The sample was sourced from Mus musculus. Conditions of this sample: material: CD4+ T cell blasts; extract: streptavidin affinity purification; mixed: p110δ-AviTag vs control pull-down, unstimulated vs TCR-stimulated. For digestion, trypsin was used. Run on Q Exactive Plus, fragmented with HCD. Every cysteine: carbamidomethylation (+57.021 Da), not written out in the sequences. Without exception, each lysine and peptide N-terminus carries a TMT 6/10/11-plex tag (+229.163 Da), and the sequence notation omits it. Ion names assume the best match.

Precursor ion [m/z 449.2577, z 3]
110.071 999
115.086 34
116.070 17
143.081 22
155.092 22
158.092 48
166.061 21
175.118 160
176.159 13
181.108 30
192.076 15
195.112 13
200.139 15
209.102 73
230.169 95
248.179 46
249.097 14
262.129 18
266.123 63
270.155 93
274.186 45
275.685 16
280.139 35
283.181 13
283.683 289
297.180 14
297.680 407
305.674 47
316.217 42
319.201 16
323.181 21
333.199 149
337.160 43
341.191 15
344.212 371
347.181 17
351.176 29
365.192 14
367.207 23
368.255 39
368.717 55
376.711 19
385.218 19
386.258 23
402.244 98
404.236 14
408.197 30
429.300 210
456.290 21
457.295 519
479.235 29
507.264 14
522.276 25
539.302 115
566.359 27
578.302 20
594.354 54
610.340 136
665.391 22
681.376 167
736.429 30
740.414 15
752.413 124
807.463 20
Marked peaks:
| m/z | ion |
|---|---|
| 175.12 | y1 |
| 274.19 | y2 |
| 402.24 | y3 |
| 539.30 | y4 |
| 270.16 | y4++ |
| 610.34 | y5 |
| 305.67 | y5++ |
| 681.38 | y6 |
| 341.19 | y6++ |
| 752.41 | y7 |
| 376.71 | y7++ |
| 344.21 | b1 |
| 457.30 | b2 |
| 594.35 | b3 |
| 297.68 | b3++ |
| 665.39 | b4 |
| 333.20 | b4++ |
| 736.43 | b5 |
| 368.72 | b5++ |
| 807.46 | b6 |
| 404.24 | b6++ |
| 158.09 | y1-NH3 |
| 385.22 | y3-NH3 |
| 522.28 | y4-NH3 |
| 316.22 | a1 |
| 429.30 | a2 |
| 566.36 | a3 |
| 115.09 | int AA-CO |
| 143.08 | int AA |
| 181.11 | int HA-CO |
| 209.10 | int HA |
| 266.12 | int HQ |
| 280.14 | int HAA |
| 337.16 | int AHQ |
| 351.18 | int HAAA |
| 365.19 | int HQV |
| 408.20 | int AAHQ |
| 110.07 | imm(H) |
| 230.17 | whole tag |
Match: NIHAAAHQVR
ID confidence: very high
Not ruled out: none close
Mods: only the fixed ones
Elemental formula: C55[13C]4H97N20[15N]O15
Theoretical neutral mass: 1344.7578 Da
Error: -4.8 ppm
Matched intensity: 85%
Backbone bonds with an ion: 9 of 9
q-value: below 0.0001
Precursor neutral mass: 1344.751 Da
Order not fixed by the main ion series: none